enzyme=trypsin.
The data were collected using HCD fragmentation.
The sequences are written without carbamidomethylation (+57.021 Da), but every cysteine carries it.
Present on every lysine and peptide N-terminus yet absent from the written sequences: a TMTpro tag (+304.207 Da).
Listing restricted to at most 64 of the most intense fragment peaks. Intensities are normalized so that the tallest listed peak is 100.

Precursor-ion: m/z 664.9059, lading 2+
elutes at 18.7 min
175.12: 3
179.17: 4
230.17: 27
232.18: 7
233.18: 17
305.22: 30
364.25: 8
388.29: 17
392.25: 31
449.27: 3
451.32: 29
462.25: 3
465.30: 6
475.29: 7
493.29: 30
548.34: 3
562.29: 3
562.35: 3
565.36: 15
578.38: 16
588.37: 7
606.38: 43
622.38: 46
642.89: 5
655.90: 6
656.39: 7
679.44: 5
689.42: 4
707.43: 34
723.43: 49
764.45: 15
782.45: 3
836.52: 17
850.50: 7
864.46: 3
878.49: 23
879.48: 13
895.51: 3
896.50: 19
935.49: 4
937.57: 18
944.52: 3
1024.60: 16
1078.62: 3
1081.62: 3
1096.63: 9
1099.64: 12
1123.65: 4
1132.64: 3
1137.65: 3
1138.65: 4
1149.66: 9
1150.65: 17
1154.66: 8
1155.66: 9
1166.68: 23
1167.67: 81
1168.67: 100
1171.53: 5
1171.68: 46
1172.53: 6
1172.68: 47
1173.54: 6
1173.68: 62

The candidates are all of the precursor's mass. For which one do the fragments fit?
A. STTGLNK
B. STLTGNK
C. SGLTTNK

Choice B, STLTGNK.

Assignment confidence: 99%
Annotated peaks: {"y4": 723.43, "y3": 622.38, "b3": 606.38, "b4": 707.43, "b1": 392.25, "cleaved tag": 305.22, "b2": 493.29, "y1": 451.32, "b6": 878.49, "y6": 937.57, "y5": 836.52, "a3": 578.38, "y2": 565.36, "b5": 764.45, "a1": 364.25, "p-NH3²⁺": 656.39, "a6": 850.50, "b2-H2O": 475.29, "b3-H2O": 588.37, "p-H2O²⁺": 655.90, "a2": 465.30, "b4-H2O": 689.42, "y2-NH3": 548.34}